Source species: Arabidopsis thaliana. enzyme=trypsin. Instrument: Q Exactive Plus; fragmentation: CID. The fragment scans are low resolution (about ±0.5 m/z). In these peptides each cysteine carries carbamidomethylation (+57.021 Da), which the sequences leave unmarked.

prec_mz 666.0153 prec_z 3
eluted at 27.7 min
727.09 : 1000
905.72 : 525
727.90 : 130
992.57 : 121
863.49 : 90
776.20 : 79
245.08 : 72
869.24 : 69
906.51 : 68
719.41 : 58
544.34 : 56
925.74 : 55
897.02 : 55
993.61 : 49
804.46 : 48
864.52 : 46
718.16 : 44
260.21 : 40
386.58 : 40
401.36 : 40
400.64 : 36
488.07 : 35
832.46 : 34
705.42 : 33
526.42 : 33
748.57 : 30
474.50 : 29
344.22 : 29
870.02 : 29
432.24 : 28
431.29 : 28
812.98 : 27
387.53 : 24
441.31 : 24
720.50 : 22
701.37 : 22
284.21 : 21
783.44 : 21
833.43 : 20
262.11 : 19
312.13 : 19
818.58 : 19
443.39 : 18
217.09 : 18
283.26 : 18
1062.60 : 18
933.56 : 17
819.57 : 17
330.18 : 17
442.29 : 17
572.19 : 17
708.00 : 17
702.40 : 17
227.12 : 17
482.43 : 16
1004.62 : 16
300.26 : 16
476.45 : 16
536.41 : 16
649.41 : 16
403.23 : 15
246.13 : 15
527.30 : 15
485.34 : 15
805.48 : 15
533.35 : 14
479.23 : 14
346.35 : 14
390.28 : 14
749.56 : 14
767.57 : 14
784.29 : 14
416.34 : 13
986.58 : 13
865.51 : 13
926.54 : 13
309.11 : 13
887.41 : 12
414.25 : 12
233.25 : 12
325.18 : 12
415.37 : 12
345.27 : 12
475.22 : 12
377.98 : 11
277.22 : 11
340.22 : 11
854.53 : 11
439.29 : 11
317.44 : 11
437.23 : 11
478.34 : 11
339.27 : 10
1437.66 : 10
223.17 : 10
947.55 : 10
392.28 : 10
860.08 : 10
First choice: GEPFIPYTVEDVEFIIK
Posterior probability: 99%
Could also be: none in contention
Formula: C96H142N18O28 | Monoisotopic mass: 1995.0241 Da | Explained intensity: 54% | Cleavages seen: 10 of 16 | Order not fixed by the main ion series: G1-E2, P6-Y7, T8-V9, V12-I15
Matched peaks:
260.21  y2
284.21  b3
431.29  b4
432.24  y7^2
544.34  b5
727.09  y12^2
748.57  y6
749.56  y6 M+1
783.44  y13^2
804.46  b7
805.48  b7 M+1
863.49  y7
864.52  y7 M+1
905.72  y15^2
925.74  b16^2
992.57  y8
993.61  y8 M+1